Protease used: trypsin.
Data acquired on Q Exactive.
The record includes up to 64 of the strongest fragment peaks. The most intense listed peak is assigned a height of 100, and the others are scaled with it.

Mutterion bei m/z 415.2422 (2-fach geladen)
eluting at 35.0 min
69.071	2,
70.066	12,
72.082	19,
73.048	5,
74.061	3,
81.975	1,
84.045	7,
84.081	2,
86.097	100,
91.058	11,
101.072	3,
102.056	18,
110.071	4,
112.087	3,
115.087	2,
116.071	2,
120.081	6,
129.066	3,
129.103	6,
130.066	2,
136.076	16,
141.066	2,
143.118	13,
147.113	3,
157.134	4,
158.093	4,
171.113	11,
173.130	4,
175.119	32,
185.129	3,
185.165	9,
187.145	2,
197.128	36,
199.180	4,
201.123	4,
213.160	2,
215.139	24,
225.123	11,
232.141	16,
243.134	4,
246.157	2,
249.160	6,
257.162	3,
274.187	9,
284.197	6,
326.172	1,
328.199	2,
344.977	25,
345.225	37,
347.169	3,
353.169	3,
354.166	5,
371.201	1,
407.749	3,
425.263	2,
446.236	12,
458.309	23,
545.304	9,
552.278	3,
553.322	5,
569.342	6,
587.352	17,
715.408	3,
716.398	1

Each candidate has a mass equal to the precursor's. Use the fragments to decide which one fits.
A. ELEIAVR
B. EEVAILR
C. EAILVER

Option: A; peptide: ELEIAVR. b and y ions matched in the spectrum: 6 for A, 1 for B and 1 for C.

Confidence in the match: secure, 99%
What each peak is: 72.082 (immonium V) | 84.045 (immonium E-H2O) | 86.097 (immonium L/I) | 102.056 (a1+) | 112.087 (immonium R-NH3) | 143.118 (internal-AV-CO) | 157.134 (internal-IA-CO) | 158.093 (y1-NH3+) | 171.113 (internal-AV) | 175.119 (y1+) | 185.129 (internal-IA) | 215.139 (a2+) | 225.123 (b2-H2O+) | 243.134 (b2+) | 257.162 (y2-NH3+) | 274.187 (y2+) | 284.197 (internal-IAV) | 328.199 (y3-NH3+) | 345.225 (y3+) | 354.166 (b3-H2O+) | 458.309 (y4+) | 569.342 (y5-H2O+) | 587.352 (y5+)